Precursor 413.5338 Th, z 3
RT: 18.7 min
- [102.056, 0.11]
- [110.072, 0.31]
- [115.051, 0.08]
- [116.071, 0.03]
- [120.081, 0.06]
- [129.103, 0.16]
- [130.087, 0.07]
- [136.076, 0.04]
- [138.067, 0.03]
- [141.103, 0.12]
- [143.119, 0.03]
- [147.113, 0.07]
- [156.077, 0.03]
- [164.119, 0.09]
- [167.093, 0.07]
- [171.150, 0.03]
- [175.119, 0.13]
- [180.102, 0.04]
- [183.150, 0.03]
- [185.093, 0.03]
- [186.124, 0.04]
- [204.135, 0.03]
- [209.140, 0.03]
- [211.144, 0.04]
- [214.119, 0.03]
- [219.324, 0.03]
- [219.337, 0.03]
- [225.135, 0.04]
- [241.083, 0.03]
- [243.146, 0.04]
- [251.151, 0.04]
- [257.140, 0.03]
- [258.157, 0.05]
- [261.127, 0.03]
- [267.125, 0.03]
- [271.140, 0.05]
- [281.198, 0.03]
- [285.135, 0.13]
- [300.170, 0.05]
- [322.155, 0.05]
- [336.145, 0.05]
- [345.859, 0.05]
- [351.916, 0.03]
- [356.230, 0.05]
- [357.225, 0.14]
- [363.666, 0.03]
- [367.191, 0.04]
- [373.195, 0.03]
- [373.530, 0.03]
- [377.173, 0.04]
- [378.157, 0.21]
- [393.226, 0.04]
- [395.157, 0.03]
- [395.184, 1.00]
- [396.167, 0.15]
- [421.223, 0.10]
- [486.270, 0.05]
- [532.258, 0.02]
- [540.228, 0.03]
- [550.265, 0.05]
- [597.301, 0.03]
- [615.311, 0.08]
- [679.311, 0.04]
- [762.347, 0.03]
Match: GK(gg)IM(ox)EEVM(ox)R
Conf.: 90%
PTMs: a diglycine remnant of ubiquitin on K2, oxidation on M4 and oxidation on M8
Precursor mass error: +0.1 ppm
Explained intensity: 20%
Cleavages seen: 6 of 8
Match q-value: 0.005
Organism: Homo sapiens
Precursor neutral mass: 1237.580 Da
Stretches of unproven order: G1-K2, I3-M4
Marked peaks: 102.056 = E immonium, 175.119 = y1, 258.157 = y2-CH4SO, 267.125 = y4-NH3²⁺, 300.170 = b2, 322.155 = y2, 357.225 = y3-CH4SO, 421.223 = y3, 486.270 = y4-CH4SO, 532.258 = y4-H2O, 550.265 = y4, 615.311 = y5-CH4SO, 679.311 = y5, 762.347 = y6-CH4SO

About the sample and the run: Biological source: Homo sapiens. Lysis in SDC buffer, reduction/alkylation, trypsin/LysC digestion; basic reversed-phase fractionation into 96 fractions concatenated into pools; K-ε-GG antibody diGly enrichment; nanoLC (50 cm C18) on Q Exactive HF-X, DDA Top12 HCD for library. Cleavage enzyme: trypsin. Acquired with HCD fragmentation.